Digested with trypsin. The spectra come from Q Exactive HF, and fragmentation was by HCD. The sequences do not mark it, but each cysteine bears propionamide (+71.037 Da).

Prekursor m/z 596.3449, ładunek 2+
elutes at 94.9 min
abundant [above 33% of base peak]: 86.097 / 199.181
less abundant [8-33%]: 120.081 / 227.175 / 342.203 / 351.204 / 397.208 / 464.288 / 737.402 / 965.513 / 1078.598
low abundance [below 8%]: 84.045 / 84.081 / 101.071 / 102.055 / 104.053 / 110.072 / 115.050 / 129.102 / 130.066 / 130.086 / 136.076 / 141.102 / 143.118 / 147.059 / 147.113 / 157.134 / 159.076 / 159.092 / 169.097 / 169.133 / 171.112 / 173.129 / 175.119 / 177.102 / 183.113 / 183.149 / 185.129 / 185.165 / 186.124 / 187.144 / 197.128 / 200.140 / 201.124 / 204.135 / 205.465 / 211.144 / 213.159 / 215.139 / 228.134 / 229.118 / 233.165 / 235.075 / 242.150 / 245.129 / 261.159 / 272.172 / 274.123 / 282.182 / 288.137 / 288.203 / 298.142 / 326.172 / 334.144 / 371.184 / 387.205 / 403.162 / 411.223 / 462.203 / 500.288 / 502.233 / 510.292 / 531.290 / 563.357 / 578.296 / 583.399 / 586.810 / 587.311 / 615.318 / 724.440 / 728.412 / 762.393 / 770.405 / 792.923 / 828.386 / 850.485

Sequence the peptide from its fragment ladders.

Precursor record: m/z 596.3449 | charge 2+ | neutral mass 1190.675 Da.

y fragments, read from the C-terminus, starting with one water and one proton (19.018):
y1 147.113: +128.095 = K
y2 204.135: +57.022 = G
y3 351.204: +147.069 = F
y4 464.288: +113.084 = L/I
y5 563.357: +99.069 = V
y6 737.402: +174.045 = C(+71.04)
y7 850.485: +113.083 = L/I
y8 965.513: +115.028 = D
y9 1078.598: +113.085 = L/I
Interval from the last y ion to the full peptide (MH+): 113.08 = L/I

The b ladder begins at 1.007 (a proton) and is read from the N-terminus:
b2 227.175: +226.168 = possibly L/I + L/I
b3 342.203: +115.028 = D

So the match is ILDLCVLFGK, and its mass works out to 1190.673 Da. The masses do not tell L from I, so that choice is not read from the ladders.

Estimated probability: 99%
Assignments: 84.081 -> immonium K-NH3, 86.097 -> immonium L/I, 120.081 -> immonium F, 129.102 -> y1-H2O, 130.086 -> y1-NH3, 147.113 -> y1, 185.165 -> int VL-CO, 186.124 -> y2-H2O, 199.181 -> a2, 201.124 -> int LD-CO, 204.135 -> y2, 213.159 -> int VL, 227.175 -> b2, 229.118 -> int LD, 233.165 -> int LF-CO, 261.159 -> int LF, 274.123 -> int CV, 282.182 -> y5 2+, 288.137 -> int LC, 342.203 -> b3, 351.204 -> y3, 387.205 -> int LCV, 464.288 -> y4, 500.288 -> int LCVL, 502.233 -> int DLCV, 531.290 -> y9-NH3 2+, 563.357 -> y5, 737.402 -> y6, 850.485 -> y7, 965.513 -> y8, 1078.598 -> y9